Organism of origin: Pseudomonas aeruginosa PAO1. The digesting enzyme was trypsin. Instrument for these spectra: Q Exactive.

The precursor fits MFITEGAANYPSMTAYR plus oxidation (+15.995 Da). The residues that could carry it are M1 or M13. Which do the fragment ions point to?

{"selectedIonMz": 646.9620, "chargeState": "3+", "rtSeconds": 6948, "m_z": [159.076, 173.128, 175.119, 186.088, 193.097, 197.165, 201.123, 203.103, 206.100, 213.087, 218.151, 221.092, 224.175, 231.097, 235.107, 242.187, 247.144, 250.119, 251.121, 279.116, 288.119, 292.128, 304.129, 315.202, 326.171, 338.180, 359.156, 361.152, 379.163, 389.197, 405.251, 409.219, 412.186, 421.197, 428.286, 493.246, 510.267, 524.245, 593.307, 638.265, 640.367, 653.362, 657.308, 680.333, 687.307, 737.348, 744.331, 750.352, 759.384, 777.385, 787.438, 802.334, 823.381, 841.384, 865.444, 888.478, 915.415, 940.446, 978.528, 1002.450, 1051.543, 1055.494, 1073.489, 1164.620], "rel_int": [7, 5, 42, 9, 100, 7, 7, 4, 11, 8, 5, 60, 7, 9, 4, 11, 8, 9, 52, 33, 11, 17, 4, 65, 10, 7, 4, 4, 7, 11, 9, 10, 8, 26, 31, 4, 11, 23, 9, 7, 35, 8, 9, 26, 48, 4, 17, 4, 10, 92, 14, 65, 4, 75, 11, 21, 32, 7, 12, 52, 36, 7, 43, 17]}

M13 carries the modification: MFITEGAANYPSM[Oxidation]TAYR. The observation of b2 at 279.116, y7^2+ at 421.197 and y7 at 841.384 is consistent with M13 and inconsistent with M1.

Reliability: 0.99
Peak assignments: y1 at 175.119, a2 at 251.121, b2 at 279.116, int. TEG at 288.119, y2 at 338.180, int. TEGA at 359.156, y7-CH4SO^2+ at 389.197, y3 at 409.219, y7-H2O^2+ at 412.186, y7^2+ at 421.197, b4 at 493.246, y4 at 510.267, y5-CH4SO at 593.307, y5 at 657.308, y6-CH4SO at 680.333, y6 at 744.331, b7 at 750.352, y7-CH4SO at 777.385, y7-H2O at 823.381, y7 at 841.384, y8-CH4SO at 940.446
Probable second peptide in the scan: KLYTFPDLPAK/2 at m/z 646.87, with y2 at 218.151, b2 at 242.187, y3 at 315.202, b3 at 405.251, y4 at 428.286, y6 at 640.367, b5 at 653.362, y7 at 787.438, b7 at 865.444, y8 at 888.478, b8 at 978.528, y9 at 1051.543